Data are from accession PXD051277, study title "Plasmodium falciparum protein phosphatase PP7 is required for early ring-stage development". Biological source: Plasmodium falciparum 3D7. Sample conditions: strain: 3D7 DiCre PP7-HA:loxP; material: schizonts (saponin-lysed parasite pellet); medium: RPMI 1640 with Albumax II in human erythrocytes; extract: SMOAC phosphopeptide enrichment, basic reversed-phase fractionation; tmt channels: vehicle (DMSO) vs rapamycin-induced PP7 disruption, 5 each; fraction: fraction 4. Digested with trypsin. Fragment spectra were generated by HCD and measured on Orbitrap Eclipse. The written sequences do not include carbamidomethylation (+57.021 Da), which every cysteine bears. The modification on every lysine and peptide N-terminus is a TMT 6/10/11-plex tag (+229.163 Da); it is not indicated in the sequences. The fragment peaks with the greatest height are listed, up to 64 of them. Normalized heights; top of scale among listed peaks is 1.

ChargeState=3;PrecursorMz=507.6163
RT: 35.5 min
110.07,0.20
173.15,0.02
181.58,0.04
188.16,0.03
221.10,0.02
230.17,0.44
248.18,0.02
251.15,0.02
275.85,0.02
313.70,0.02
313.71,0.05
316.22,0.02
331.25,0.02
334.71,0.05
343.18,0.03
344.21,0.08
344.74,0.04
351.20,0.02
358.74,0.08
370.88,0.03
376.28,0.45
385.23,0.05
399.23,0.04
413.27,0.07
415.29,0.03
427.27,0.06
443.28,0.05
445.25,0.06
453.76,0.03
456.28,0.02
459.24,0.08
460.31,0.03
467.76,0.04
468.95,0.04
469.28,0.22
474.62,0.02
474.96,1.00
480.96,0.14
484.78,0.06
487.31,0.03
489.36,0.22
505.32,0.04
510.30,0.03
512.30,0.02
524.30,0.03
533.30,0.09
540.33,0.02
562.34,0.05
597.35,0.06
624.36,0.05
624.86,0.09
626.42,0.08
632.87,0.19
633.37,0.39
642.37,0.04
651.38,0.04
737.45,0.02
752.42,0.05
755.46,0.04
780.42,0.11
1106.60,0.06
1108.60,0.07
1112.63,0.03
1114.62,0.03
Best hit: NVS[Phospho]REHLK (prob. 0.99)
Molecular formula: C57[13C]8H112N17[15N]2O20P
Theoretical neutral mass: 1519.8278 Da
Intensity explained: 52%
Cleavages seen: 7 of 7
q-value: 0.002
Protein's organism: Plasmodium falciparum
Neutral mass: 1519.827 Da
Order not shown by the fragments: none
Assignments: 110.07 immonium H | 230.17 tag ion | 251.15 internal HL | 313.71 y3++ | 316.22 a1+ | 334.71 b4-H3PO4++ | 344.21 b1+ | 376.28 y1+ | 399.23 b5-H3PO4++ | 415.29 a2+ | 443.28 b2+ | 456.28 y5++ | 467.76 b6-H3PO4++ | 474.96 p-H3PO4+++ | 489.36 y2+ | 512.30 b3-H3PO4+ | 524.30 b7-H3PO4++ | 540.33 y7-H3PO4++ | 626.42 y3+ | 737.45 y4-H2O+ | 755.46 y4+